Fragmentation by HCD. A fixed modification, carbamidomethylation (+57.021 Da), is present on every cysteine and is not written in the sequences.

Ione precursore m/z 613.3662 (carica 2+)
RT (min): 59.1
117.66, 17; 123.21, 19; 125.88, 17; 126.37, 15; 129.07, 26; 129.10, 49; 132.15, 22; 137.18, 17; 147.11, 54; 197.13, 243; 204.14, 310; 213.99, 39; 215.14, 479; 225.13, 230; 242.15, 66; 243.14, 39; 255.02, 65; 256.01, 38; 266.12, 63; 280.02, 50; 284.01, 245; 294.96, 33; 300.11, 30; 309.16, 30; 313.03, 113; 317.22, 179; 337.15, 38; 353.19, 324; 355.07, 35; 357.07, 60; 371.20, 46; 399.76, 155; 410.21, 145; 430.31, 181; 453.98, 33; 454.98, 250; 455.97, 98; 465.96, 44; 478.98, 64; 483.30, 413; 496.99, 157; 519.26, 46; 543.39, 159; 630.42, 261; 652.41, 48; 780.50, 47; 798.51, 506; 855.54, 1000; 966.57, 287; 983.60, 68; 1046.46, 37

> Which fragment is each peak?
147.11: y(1), 204.14: y(2), 317.22: y(3), 430.31: y(4), 543.39: y(5), 630.42: y(6), 798.51: y(8), 399.76: y(8)++, 855.54: y(9), 983.60: y(10), 243.14: b(2), 371.20: b(3), 129.10: y(1)-H2O, 780.50: y(8)-H2O, 966.57: y(10)-NH3, 483.30: y(10)-H2O++, 225.13: b(2)-H2O, 353.19: b(3)-H2O, 410.21: b(4)-H2O, 215.14: a(2), 242.15: internal LQ

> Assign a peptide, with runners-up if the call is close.
ELQGPASLLLGK [99%]

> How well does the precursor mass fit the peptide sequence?
Calculated m/z: 613.3612; error: +8.2 ppm.

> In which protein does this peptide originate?
Sesquipedalian-2 (PHETA2, Q6ICB4), residues 201 to 212.